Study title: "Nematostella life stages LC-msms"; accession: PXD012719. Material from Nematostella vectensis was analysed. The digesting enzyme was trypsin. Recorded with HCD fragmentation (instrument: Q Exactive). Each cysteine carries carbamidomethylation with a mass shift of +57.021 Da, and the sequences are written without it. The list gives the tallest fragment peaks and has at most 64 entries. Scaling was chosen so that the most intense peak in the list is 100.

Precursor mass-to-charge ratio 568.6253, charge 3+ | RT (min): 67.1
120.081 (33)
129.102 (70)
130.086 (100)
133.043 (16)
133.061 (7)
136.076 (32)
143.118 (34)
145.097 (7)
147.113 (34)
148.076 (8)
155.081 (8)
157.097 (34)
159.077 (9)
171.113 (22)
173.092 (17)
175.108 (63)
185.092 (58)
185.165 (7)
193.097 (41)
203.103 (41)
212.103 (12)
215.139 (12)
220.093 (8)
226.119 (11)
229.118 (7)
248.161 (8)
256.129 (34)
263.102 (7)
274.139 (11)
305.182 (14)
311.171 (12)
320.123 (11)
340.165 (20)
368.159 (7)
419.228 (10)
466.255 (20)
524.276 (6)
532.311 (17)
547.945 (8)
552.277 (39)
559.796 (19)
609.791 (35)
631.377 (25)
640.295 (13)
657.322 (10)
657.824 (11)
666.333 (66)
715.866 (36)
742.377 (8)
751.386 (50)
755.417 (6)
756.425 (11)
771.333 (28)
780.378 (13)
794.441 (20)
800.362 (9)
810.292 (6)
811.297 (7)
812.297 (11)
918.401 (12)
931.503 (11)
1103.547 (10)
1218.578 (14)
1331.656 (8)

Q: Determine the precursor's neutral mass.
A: 1702.854 Da [(m/z − 1.00728) × 3].

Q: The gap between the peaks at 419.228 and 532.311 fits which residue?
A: They sit 113.083 apart, and that matches leucine or isoleucine (L/I) (residue mass 113.084).

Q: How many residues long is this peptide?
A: Peptide length = 16 residues.

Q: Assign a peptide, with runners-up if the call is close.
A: TTAVLDGDHYVLNGTK
Probability: 0.99

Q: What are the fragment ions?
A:
y1-H2O 129.102
y1-NH3 130.086
imm(Y) 136.076
internal AV-CO 143.118
internal TA-CO 145.097
y1 147.113
internal TA-H2O 155.081
internal GT 159.077
internal AV 171.113
internal TA 173.092
a2 175.108
b2-H2O 185.092
b2 203.103
internal LD 229.118
y2 248.161
b3-H2O 256.129
b3 274.139
y3 305.182
y4 419.228
y8++ 466.255
y5 532.311
y10++ 552.277
y11++ 609.791
y6 631.377
y12-H2O++ 657.322
y12-NH3++ 657.824
y12++ 666.333
y13++ 715.866
y14-H2O++ 742.377
y14++ 751.386
y7 794.441
y8 931.503
y10 1103.547
y11 1218.578
y12 1331.656

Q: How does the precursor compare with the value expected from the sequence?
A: The m/z should be 568.6248 in theory, so the error is +0.9 ppm.

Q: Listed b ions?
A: b2 and b3.

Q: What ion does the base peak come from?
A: The ion at m/z 130.086 is y1-NH3, corresponding to the last residue (K), charge 1+ after loss of ammonia.